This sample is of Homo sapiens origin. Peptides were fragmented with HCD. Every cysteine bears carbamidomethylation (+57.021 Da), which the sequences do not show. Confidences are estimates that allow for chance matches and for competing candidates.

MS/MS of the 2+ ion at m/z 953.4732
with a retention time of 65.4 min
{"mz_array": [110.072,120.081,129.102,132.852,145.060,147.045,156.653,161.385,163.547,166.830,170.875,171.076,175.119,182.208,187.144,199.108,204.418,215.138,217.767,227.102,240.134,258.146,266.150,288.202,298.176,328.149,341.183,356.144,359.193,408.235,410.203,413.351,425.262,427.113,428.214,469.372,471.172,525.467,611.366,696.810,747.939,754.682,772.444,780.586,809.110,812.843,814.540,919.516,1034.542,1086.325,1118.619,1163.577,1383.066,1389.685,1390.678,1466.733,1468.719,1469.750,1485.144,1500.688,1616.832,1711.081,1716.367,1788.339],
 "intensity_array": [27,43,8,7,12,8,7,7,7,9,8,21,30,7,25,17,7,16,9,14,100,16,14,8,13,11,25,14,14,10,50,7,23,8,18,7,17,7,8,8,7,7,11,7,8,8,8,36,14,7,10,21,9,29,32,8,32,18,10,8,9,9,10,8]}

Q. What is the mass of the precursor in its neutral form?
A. The calculation (m/z − 1.00728) × 2 returns 1904.932 Da.

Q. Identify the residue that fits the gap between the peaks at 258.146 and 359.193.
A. The spacing of 101.047 matches threonine (T), whose residue mass is 101.048.

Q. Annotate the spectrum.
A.
mz,ion
175.119,y1
288.202,y2
425.262,y3
772.444,y6
919.516,y7
1034.542,y8
1163.577,y9
1389.685,y11
145.060,b1
258.146,b2
359.193,b3
408.235,y3-NH3
240.134,b2-H2O
341.183,b3-H2O
428.214,b4-H2O
187.144,internal LT-CO
199.108,internal PE-CO
215.138,internal LT
227.102,internal PE
356.144,internal PEE
471.172,internal PEED
110.072,imm(H)
120.081,imm(F)
1390.678,y11 iso1

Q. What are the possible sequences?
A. [Carbamyl]-TLTSAPEEDFFSIHIR
Conf.: 0.99

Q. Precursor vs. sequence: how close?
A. Compared with the calculated m/z (953.4707), the error amounts to +2.6 ppm.

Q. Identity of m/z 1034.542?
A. m/z 1034.542: y8, the last 8 residues (DFFSIHIR), charge 1+.